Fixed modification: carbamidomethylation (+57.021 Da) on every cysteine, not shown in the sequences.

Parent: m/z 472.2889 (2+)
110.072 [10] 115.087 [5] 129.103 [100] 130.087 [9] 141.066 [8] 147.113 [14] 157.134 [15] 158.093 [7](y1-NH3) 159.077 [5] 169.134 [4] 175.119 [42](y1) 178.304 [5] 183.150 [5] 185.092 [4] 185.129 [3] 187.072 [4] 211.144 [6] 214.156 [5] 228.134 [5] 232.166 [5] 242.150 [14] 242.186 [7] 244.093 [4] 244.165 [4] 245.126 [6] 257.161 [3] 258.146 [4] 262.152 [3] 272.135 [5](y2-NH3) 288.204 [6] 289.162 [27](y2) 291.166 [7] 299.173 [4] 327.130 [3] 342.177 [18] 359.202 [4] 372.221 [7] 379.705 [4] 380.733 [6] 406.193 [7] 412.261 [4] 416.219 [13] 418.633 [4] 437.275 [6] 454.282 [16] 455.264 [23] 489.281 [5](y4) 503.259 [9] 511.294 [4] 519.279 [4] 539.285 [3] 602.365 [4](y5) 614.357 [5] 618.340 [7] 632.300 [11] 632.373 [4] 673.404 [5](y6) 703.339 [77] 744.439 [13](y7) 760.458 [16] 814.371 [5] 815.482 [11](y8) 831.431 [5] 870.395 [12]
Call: KAAAIVTNR, 0.99
PTMs: none
Precursor mass error: +2.3 ppm
Matched intensity: 18%
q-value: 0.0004
Order not shown by the fragments: V6-T7

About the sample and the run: For digestion, trypsin was used. Instrument: Orbitrap Fusion Lumos; fragmentation: HCD.